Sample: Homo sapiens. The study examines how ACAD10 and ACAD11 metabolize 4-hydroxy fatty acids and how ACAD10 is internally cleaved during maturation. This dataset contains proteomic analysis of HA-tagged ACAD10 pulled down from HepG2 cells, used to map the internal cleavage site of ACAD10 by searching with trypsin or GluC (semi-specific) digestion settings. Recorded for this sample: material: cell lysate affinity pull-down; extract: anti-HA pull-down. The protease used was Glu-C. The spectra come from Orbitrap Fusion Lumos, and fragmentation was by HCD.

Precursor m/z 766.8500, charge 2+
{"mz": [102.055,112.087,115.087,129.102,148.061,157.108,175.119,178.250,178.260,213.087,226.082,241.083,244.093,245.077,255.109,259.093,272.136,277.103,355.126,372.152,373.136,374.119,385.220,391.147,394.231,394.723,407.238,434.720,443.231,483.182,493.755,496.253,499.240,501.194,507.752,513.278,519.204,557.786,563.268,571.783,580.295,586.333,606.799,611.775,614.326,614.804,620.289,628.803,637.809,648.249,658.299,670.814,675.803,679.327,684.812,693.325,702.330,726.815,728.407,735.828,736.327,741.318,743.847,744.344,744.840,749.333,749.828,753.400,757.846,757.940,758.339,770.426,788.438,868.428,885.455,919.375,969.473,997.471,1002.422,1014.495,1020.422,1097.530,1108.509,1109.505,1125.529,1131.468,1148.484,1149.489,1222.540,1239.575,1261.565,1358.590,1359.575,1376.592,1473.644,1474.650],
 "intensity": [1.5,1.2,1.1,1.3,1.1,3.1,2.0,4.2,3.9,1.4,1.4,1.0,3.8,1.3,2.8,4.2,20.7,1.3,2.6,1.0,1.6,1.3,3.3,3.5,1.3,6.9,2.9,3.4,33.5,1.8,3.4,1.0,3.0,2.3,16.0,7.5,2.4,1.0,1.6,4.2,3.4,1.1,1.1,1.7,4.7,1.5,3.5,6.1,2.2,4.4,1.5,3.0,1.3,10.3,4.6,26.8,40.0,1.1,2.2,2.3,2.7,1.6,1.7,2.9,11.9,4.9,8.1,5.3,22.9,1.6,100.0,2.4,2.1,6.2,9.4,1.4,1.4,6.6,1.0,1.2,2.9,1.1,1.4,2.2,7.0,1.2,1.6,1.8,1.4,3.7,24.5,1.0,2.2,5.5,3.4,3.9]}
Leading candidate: RDLQTRDEQNEE [99%]
Modified residues: none
Formula: C59H97N21O27
Calculated mass: 1531.6863 Da
Error: -0.5 ppm
Explained intensity: 70%
Bonds covered: 11 of 11
Organism: Homo sapiens
Order taken from the database: none
Annotated peaks:
- 148.061: y1
- 277.103: y2
- 391.147: y3
- 519.204: y4
- 648.249: y5
- 919.375: y7
- 1020.422: y8
- 1148.484: y9
- 1261.565: y10
- 1376.592: y11
- 272.136: b2
- 385.220: b3
- 513.278: b4
- 614.326: b5
- 770.426: b6
- 885.455: b7
- 443.231: b7^2+
- 1014.495: b8
- 507.752: b8^2+
- 571.783: b9^2+
- 628.803: b10^2+
- 693.325: b11^2+
- 259.093: y2-H2O
- 373.136: y3-H2O
- 374.119: y3-NH3
- 501.194: y4-H2O
- 1002.422: y8-H2O
- 1358.590: y11-H2O
- 1359.575: y11-NH3
- 255.109: b2-NH3
- 496.253: b4-NH3
- 753.400: b6-NH3
- 868.428: b7-NH3
- 434.720: b7-NH3^2+
- 997.471: b8-NH3
- 499.240: b8-NH3^2+
- 1125.529: b9-NH3
- 563.268: b9-NH3^2+
- 1239.575: b10-NH3
- 620.289: b10-NH3^2+
- 684.812: b11-NH3^2+
- 586.333: a5
- 757.846: parent-H2O^2+
- 758.339: parent-NH3^2+
- 226.082: int. NE-H2O
- 244.093: int. NE
- 245.077: int. DE
- 372.152: int. EQN
- 102.055: E immonium
- 112.087: R-NH3 immonium
- 1149.489: y9 13C